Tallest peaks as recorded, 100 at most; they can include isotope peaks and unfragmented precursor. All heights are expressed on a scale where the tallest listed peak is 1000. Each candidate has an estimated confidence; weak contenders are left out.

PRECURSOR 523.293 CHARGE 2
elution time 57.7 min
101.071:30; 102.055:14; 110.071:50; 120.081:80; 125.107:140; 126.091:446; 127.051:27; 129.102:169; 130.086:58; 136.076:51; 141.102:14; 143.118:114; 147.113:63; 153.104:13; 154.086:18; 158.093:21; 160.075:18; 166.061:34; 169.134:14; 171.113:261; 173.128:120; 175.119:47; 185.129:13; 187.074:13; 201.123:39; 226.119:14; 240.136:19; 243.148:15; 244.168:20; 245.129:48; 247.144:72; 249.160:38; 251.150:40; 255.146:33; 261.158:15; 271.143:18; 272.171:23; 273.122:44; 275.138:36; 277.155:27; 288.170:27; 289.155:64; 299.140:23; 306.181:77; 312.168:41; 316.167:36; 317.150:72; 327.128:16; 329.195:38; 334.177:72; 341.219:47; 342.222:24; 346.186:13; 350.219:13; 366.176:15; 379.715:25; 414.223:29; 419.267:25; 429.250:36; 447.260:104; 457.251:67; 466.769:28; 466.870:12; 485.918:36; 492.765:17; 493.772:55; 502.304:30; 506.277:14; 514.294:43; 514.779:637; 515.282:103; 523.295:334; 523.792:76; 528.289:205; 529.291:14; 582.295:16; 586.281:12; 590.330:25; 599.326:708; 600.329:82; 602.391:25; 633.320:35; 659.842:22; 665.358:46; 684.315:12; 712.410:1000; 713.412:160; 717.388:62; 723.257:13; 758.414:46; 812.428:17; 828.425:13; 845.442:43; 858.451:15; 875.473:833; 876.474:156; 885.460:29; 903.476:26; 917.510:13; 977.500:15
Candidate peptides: {"(+42.01)-KYIAAQGPR": "confident"}
Calculated mass: 1044.5716 Da
Explained intensity: 69%
From protein: Receptor-type tyrosine-protein phosphatase C (PTPRC, P08575)
Protein positions: 721-729
Organism: Homo sapiens
Observed mass: 1044.571 Da
Order not shown by the fragments: none
Peak identities: 101.07 (immonium Q), 136.08 (immonium Y), 143.12 (a_1), 158.09 (y_1-NH3), 171.11 (b_1), 175.12 (y_1), 185.13 (internal IA), 249.16 (internal YI-CO), 255.15 (y_2-NH3), 271.14 (internal AAQ), 272.17 (y_2), 277.16 (internal YI), 306.18 (a_2), 312.17 (y_3-NH3), 316.17 (b_2-H2O), 317.15 (b_2-NH3), 329.20 (y_3), 334.18 (b_2), 419.27 (a_3), 429.25 (b_3-H2O), 447.26 (b_3), 457.25 (y_4), 514.78 (parent-NH3(2+)), 515.28 (parent-NH3(2+) isotope), 523.30 (parent(2+)), 523.79 (parent(2+) isotope), 528.29 (y_5), 529.29 (y_5 isotope), 582.30 (y_6-NH3), 599.33 (y_6), 600.33 (y_6 isotope), 712.41 (y_7), 713.41 (y_7 isotope), 717.39 (b_6), 858.45 (y_8-NH3), 875.47 (y_8), 876.47 (y_8 isotope)

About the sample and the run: This sample is of Homo sapiens origin. The digestion used trypsin. Note that fragmentation was by HCD.